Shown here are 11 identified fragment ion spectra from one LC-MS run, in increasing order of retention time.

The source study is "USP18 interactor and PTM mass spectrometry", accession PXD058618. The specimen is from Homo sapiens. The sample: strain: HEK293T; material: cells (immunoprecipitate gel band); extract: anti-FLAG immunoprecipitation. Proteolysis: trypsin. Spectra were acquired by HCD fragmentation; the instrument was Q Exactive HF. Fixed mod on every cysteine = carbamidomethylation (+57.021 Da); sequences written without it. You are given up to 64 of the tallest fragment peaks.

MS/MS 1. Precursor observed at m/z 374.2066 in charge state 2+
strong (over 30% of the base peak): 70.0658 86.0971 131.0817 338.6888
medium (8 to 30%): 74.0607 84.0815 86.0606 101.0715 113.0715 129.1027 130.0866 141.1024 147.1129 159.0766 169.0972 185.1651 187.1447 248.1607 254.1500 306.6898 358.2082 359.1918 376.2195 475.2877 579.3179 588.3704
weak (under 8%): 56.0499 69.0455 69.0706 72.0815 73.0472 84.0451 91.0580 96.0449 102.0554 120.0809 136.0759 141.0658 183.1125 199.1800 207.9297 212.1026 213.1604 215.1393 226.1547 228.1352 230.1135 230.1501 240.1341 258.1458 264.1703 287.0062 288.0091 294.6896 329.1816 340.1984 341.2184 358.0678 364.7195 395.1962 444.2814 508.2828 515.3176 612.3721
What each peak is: 147.1129 -> y1 +K, 248.1607 -> y2 +T, 395.1962 -> y3 +M(+15.99), 508.2828 -> y4 +L, 579.3179 -> y5 +A, 338.6888 -> y6(2+) +P, 169.0972 -> b2 +AP, 240.1341 -> b3 +A, 129.1027 -> y1-H2O, 130.0866 -> y1-NH3, 230.1501 -> y2-H2O, 444.2814 -> y4-CH4SO, 515.3176 -> y5-CH4SO, 612.3721 -> y6-CH4SO, 306.6898 -> y6-CH4SO(2+), 141.1024 -> a2, 70.0658 -> imm(P), 74.0607 -> imm(T), 84.0815 -> imm(K-NH3), 86.0971 -> imm(L/I)
Candidates:
1. APALM(+15.99)TK | 99%
Mods: oxidation on M5
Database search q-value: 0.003
Observed mass: 746.399 Da
Residues the ladder does not order: none

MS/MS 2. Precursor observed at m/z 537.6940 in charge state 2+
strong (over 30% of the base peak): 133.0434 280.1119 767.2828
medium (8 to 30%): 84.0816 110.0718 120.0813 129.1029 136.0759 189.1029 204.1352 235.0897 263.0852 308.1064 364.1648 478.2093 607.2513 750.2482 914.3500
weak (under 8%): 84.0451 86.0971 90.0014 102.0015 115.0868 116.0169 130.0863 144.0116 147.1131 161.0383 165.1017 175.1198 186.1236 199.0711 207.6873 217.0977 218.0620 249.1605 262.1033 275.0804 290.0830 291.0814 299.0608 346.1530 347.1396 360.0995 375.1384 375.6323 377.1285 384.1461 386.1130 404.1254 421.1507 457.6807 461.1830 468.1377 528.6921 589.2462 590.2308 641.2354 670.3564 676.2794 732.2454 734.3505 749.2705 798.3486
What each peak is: 147.1131 -> y1 +K, 204.1352 -> y2 +G, 364.1648 -> y3 +C, 478.2093 -> y4 +N, 607.2513 -> y5 +E, 767.2828 -> y6 +C, 384.1461 -> y6(2+), 914.3500 -> y7 +F, 457.6807 -> y7(2+), 308.1064 -> b2 +CF, 468.1377 -> b3 +C, 129.1029 -> y1-H2O, 130.0863 -> y1-NH3, 186.1236 -> y2-H2O, 346.1530 -> y3-H2O, 347.1396 -> y3-NH3, 461.1830 -> y4-NH3, 589.2462 -> y5-H2O, 590.2308 -> y5-NH3, 749.2705 -> y6-H2O, 375.1384 -> y6-H2O(2+), 375.6323 -> y6-NH3(2+), 133.0434 -> a1, 280.1119 -> a2, 528.6921 -> precursor-H2O(2+), 218.0620 -> int(CG), 275.0804 -> int(NC), 290.0830 -> int(CE), 386.1130 -> int(CEN-H2O), 404.1254 -> int(CEN), 84.0451 -> imm(E-H2O), 84.0816 -> imm(K-NH3), 120.0813 -> imm(F)
Candidates:
1. CFCENCGK | 99%
Mods: only the fixed ones
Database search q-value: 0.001
Organism: Homo sapiens
Observed mass: 1073.373 Da
Residues the ladder does not order: none

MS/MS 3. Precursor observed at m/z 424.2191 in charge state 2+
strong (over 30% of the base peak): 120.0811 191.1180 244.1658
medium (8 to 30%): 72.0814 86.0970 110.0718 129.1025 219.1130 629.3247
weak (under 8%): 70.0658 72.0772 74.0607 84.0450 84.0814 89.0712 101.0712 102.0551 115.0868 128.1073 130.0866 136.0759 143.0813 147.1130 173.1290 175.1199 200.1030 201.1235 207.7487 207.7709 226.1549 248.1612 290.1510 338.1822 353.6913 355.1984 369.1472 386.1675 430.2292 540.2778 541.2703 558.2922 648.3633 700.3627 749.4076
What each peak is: 147.1130 -> y1 +K, 244.1658 -> y2 +P, 430.2292 -> y4 +GE, 558.2922 -> y5 +Q, 629.3247 -> y6 +A, 700.3627 -> y7 +A, 219.1130 -> b2 +FA, 290.1510 -> b3 +A, 129.1025 -> y1-H2O, 130.0866 -> y1-NH3, 226.1549 -> y2-H2O, 355.1984 -> y3-H2O, 540.2778 -> y5-H2O, 191.1180 -> a2, 115.0868 -> int(AA-CO), 143.0813 -> int(AA), 200.1030 -> int(AQ), 386.1675 -> int(AQGE), 70.0658 -> imm(P), 84.0450 -> imm(E-H2O), 84.0814 -> imm(K-NH3), 101.0712 -> imm(Q), 102.0551 -> imm(E), 120.0811 -> imm(F)
Candidates:
1. FAAQGEPK | 99%
Mods: none
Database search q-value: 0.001
Organism: Homo sapiens
Observed mass: 846.424 Da
Residues the ladder does not order: G5-E6

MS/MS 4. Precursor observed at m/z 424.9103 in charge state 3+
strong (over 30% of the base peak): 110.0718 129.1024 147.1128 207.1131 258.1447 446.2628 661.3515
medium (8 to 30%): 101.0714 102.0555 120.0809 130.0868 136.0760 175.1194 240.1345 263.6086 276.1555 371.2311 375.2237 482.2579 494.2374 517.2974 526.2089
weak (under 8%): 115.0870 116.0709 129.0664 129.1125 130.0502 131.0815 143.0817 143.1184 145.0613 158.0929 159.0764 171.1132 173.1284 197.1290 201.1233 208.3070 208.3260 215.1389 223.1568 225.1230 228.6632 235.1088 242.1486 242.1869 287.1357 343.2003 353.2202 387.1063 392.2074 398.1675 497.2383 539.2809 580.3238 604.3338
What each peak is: 147.1128 -> y1 +K, 276.1555 -> y2 +E, 375.2237 -> y3 +V, 446.2628 -> y4 +A, 517.2974 -> y5 +A, 604.3338 -> y6 +S, 661.3515 -> y7 +G, 580.3238 -> y11(2+), 242.1869 -> b2 +LK, 371.2311 -> b3 +E, 129.1024 -> y1-H2O, 130.0868 -> y1-NH3, 258.1447 -> y2-H2O, 353.2202 -> b3-H2O, 242.1486 -> int(AAV), 287.1357 -> int(GSAA), 101.0714 -> imm(Q), 102.0555 -> imm(E)
Candidates:
1. LKELQGSAAVEK | 99%
Mods: none
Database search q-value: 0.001
Organism: Homo sapiens
Observed mass: 1271.709 Da
Residues the ladder does not order: L4-Q5

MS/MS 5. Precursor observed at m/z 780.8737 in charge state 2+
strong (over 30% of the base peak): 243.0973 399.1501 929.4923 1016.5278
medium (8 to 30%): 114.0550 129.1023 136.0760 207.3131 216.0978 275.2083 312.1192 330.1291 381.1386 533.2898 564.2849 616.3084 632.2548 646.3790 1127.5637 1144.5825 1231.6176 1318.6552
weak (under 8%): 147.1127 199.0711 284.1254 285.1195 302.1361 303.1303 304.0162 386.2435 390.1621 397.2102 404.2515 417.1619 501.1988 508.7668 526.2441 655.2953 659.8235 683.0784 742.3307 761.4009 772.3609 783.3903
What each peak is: 147.1127 -> y1 +K, 275.2083 -> y2 +K, 404.2515 -> y3 +E, 533.2898 -> y4 +E, 646.3790 -> y5 +L, 761.4009 -> y6 +D, 929.4923 -> y8 +PA, 1016.5278 -> y9 +S, 508.7668 -> y9(2+), 1144.5825 -> y10 +Q, 1231.6176 -> y11 +S, 616.3084 -> y11(2+), 1318.6552 -> y12 +S, 659.8235 -> y12(2+), 114.0550 -> b1 +(+42.01)-A, 243.0973 -> b2 +E, 330.1291 -> b3 +S, 417.1619 -> b4 +S, 632.2548 -> b6 +QS, 129.1023 -> y1-H2O, 386.2435 -> y3-H2O, 1127.5637 -> y10-NH3, 564.2849 -> y10-NH3(2+), 312.1192 -> b3-H2O, 399.1501 -> b4-H2O, 302.1361 -> a3, 772.3609 -> precursor-NH3(2+), 216.0978 -> int(SQ), 284.1254 -> int(PAD), 285.1195 -> int(SSQ-H2O), 303.1303 -> int(SSQ), 390.1621 -> int(SSQS), 397.2102 -> int(PADL), 655.2953 -> int(PADLEE)
Candidates:
1. (+42.01)-AESSQSPADLEEKK | 99%
Mods: acetylation on the N-terminus
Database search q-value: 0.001
Organism: Homo sapiens
Observed mass: 1559.733 Da
Residues the ladder does not order: P7-A8

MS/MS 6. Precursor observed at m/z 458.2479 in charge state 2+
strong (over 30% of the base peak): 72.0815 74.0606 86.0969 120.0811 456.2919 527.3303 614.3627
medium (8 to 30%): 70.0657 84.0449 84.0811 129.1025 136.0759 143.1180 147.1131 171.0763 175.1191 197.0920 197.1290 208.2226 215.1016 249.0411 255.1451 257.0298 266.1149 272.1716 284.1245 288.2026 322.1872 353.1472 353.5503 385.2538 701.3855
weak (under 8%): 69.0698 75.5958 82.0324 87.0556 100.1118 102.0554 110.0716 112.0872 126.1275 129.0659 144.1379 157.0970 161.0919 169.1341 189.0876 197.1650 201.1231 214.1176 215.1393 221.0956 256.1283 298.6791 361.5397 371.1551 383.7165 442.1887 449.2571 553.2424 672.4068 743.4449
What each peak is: 175.1191 -> y1 +R, 272.1716 -> y2 +P, 385.2538 -> y3 +L, 456.2919 -> y4 +A, 527.3303 -> y5 +A, 614.3627 -> y6 +S, 701.3855 -> y7 +S, 215.1016 -> b2 +(+42.01)-AT, 255.1451 -> y2-NH3, 298.6791 -> y6-H2O(2+), 197.0920 -> b2-H2O, 284.1245 -> b3-H2O, 371.1551 -> b4-H2O, 442.1887 -> b5-H2O, 161.0919 -> int(TS-CO), 171.0763 -> int(TS-H2O), 189.0876 -> int(TS), 70.0657 -> imm(P), 74.0606 -> imm(T), 86.0969 -> imm(L/I), 112.0872 -> imm(R-NH3)
Candidates:
1. (+42.01)-ATSSAALPR | 99%
Mods: acetylation on the N-terminus
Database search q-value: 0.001
Organism: Homo sapiens
Observed mass: 914.481 Da
Residues the ladder does not order: A1-T2

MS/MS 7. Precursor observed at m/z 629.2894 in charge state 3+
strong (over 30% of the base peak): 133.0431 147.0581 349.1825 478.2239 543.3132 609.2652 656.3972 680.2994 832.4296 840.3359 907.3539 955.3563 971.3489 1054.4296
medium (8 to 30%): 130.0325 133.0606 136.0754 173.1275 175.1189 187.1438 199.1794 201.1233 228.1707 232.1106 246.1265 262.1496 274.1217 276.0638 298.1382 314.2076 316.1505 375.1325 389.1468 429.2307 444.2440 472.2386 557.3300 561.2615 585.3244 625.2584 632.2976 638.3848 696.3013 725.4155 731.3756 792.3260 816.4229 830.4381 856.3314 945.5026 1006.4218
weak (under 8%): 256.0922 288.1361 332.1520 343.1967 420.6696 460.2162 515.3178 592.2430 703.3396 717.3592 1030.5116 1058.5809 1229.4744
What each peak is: 175.1189 -> y1 +R, 262.1496 -> y2 +S, 349.1825 -> y3 +S, 478.2239 -> y4 +E, 625.2584 -> y5 +M(+15.99), 696.3013 -> y6 +A, 856.3314 -> y7 +C, 971.3489 -> y8 +D, 228.1707 -> b2 +VK, 343.1967 -> b3 +D, 543.3132 -> b5 +SL, 656.3972 -> b6 +I, 816.4229 -> b7 +C, 1030.5116 -> b9 +VD, 332.1520 -> y3-NH3, 460.2162 -> y4-H2O, 561.2615 -> y5-CH4SO, 632.2976 -> y6-CH4SO, 792.3260 -> y7-CH4SO, 907.3539 -> y8-CH4SO, 1006.4218 -> y9-CH4SO, 638.3848 -> b6-H2O, 515.3178 -> a5, 298.1382 -> int(DSL-H2O), 314.2076 -> int(SLI), 316.1505 -> int(DSL), 375.1325 -> int(CVD), 429.2307 -> int(DSLI), 444.2440 -> int(KDSL), 133.0431 -> imm(C(cam))
Candidates:
1. VKDSLICVDCAM(+15.99)ESSR | 99%
Mods: oxidation on M12
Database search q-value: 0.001
Organism: Homo sapiens
Observed mass: 1884.846 Da
Residues the ladder does not order: V1-K2, S4-L5

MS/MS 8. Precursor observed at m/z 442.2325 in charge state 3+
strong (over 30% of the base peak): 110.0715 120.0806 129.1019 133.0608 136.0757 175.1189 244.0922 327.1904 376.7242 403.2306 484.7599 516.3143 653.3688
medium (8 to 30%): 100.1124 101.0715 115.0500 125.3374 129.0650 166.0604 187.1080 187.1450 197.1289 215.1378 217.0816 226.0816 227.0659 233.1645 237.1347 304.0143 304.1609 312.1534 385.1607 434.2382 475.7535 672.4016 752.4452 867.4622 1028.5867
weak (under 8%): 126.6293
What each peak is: 175.1189 -> y1 +R, 304.1609 -> y2 +E, 403.2306 -> y3 +V, 516.3143 -> y4 +L, 653.3688 -> y5 +H, 327.1904 -> y5(2+), 752.4452 -> y6 +V, 376.7242 -> y6(2+), 867.4622 -> y7 +D, 434.2382 -> y7(2+), 484.7599 -> y8(2+) +T, 244.0922 -> b2 +DQ, 475.7535 -> y8-H2O(2+), 226.0816 -> b2-H2O, 227.0659 -> b2-NH3, 187.1450 -> int(IT-CO), 197.1289 -> int(IT-H2O), 215.1378 -> int(IT), 217.0816 -> int(TD), 237.1347 -> int(VH), 101.0715 -> imm(Q), 110.0715 -> imm(H)
Candidates:
1. DQITDVHLVER | 99%
Mods: none
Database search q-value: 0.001
Organism: Homo sapiens
Observed mass: 1323.676 Da
Residues the ladder does not order: D1-Q2

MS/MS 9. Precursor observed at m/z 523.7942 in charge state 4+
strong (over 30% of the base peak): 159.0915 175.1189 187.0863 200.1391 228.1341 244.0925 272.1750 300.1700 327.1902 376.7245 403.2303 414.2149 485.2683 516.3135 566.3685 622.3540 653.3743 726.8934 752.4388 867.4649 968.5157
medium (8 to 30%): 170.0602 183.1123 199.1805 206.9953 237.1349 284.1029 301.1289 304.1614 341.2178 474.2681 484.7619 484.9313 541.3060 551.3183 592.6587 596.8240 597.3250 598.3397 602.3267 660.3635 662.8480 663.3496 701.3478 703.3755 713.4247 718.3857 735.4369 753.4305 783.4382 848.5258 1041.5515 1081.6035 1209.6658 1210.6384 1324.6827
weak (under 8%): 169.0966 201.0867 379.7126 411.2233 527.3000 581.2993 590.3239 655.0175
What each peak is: 175.1189 -> y1 +R, 304.1614 -> y2 +E, 403.2303 -> y3 +V, 516.3135 -> y4 +L, 653.3743 -> y5 +H, 327.1902 -> y5(2+), 752.4388 -> y6 +V, 376.7245 -> y6(2+), 867.4649 -> y7 +D, 968.5157 -> y8 +T, 484.7619 -> y8(2+), 1081.6035 -> y9 +I, 541.3060 -> y9(2+), 1209.6658 -> y10 +Q, 1324.6827 -> y11 +D, 662.8480 -> y11(2+), 726.8934 -> y12(2+) +K, 484.9313 -> y12(3+), 783.4382 -> y13(2+) +I, 598.3397 -> y15(3+) +NL, 660.3635 -> y16(3+) +W, 300.1700 -> b2 +LW, 414.2149 -> b3 +N, 527.3000 -> b4 +L, 596.8240 -> y10-NH3(2+), 718.3857 -> y12-NH3(2+), 272.1750 -> a2, 200.1391 -> int(NL-CO), 228.1341 -> int(NL), 237.1349 -> int(VH), 244.0925 -> int(DQ), 301.1289 -> int(WN), 341.2178 -> int(NLI), 485.2683 -> int(IKDQ), 159.0915 -> imm(W), 597.3250 -> y10-NH3(2+) M+1, 663.3496 -> y11(2+) M+1
Candidates:
1. LWNLIKDQITDVHLVER | 99%
Mods: none
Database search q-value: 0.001
Organism: Homo sapiens
Observed mass: 2091.148 Da
Residues the ladder does not order: none

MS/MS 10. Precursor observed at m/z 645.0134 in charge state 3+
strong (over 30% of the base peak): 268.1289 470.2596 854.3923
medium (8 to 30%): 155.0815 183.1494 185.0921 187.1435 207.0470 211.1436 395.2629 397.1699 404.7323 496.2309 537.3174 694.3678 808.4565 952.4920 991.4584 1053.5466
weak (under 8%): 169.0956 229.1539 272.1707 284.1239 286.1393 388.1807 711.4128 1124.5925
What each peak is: 470.2596 -> y4, 808.4565 -> y8, 404.7323 -> y8(2+), 1053.5466 -> y11 +TGS, 1124.5925 -> y12 +A, 185.0921 -> b2 +(+42.01)-AA, 286.1393 -> b3 +T, 694.3678 -> y7-NH3, 268.1289 -> b3-H2O, 397.1699 -> b4-H2O, 169.0956 -> int(PA), 183.1494 -> int(PI-CO), 211.1436 -> int(PI), 395.2629 -> int(PILA)
Candidates:
1. (+42.01)-AATEPILAATGSPAAVPPEK | 90%
Mods: acetylation on the N-terminus
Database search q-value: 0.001
Organism: Homo sapiens
Observed mass: 1932.018 Da
Residues the ladder does not order: A1-A2, E4-A8, T10-S12, P13-V16, P17-K20

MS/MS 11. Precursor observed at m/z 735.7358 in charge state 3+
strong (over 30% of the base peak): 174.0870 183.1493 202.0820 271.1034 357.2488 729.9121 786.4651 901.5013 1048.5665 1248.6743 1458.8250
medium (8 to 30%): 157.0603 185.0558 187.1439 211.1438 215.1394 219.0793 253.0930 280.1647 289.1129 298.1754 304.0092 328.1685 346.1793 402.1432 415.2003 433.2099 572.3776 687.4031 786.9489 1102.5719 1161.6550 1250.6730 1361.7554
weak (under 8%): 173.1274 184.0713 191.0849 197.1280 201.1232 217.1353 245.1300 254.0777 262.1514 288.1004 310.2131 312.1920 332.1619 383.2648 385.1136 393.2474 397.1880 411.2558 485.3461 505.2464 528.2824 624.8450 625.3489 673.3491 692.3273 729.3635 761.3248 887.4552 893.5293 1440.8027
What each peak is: 357.2488 -> y3 +PLK, 485.3461 -> y4 +K, 572.3776 -> y5 +S, 687.4031 -> y6 +D, 786.4651 -> y7 +V, 901.5013 -> y8 +D, 1048.5665 -> y9 +F, 1161.6550 -> y10 +L, 1248.6743 -> y11 +S, 624.8450 -> y11(2+), 1361.7554 -> y12 +L, 1458.8250 -> y13 +P, 729.9121 -> y13(2+), 893.5293 -> y16(2+) +LTL, 202.0820 -> b2 +NS, 289.1129 -> b3 +S, 1440.8027 -> y13-H2O, 184.0713 -> b2-H2O, 185.0558 -> b2-NH3, 271.1034 -> b3-H2O, 402.1432 -> b4-H2O, 729.3635 -> b7-H2O, 174.0870 -> a2, 173.1274 -> int(LS-CO), 183.1493 -> int(LP-CO), 187.1439 -> int(LT-CO), 191.0849 -> int(SM-CO), 197.1280 -> int(LT-H2O), 201.1232 -> int(LS), 211.1438 -> int(LP), 215.1394 -> int(LT), 217.1353 -> int(ML-CO), 219.0793 -> int(SM), 245.1300 -> int(ML), 280.1647 -> int(PLS-H2O), 298.1754 -> int(PLS), 312.1920 -> int(TLP), 328.1685 -> int(MLT-H2O), 332.1619 -> int(SML), 346.1793 -> int(MLT), 433.2099 -> int(SMLT), 625.3489 -> y11(2+) M+1
Candidates:
1. NSSMLTLPLSLFDVDSKPLK | 99%
Mods: none
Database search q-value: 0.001
Organism: Homo sapiens
Observed mass: 2204.186 Da
Residues the ladder does not order: N1-S2, L5-L7, P18-K20